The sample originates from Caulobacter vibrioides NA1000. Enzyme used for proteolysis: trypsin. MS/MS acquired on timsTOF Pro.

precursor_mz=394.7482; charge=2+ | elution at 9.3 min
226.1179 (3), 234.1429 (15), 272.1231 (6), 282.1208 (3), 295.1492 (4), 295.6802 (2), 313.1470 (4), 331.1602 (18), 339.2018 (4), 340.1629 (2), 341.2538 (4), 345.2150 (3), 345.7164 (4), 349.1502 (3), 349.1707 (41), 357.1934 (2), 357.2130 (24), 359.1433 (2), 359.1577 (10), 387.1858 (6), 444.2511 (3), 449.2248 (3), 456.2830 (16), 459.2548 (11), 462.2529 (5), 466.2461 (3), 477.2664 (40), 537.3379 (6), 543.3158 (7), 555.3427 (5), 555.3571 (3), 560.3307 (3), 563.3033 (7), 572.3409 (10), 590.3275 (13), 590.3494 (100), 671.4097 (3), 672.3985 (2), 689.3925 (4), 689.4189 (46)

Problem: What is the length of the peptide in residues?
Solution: The peptide has 7 residues.

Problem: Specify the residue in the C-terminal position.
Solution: The residue is lysine (K).

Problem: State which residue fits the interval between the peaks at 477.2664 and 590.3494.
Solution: A residue mass of 113.0841, that of leucine or isoleucine (L/I), matches the observed gap of 113.0830.

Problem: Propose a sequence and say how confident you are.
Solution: VVLKDSK
ID confidence: secure, 99%
Could also be: none in contention

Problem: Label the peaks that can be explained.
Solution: 590.3494 = y5, 689.4189 = y6, 349.1707 = y3, 477.2664 = y4, 357.2130 = int(LKD), 331.1602 = y3-H2O, 456.2830 = int(VLKD), 234.1429 = y2, 459.2548 = y4-H2O, 572.3409 = y5-H2O, 537.3379 = b5-H2O, 341.2538 = int(VLK), 671.4097 = y6-H2O, 555.3571 = b5, 345.2150 = y6++, 672.3985 = y6-NH3, 295.6802 = y5++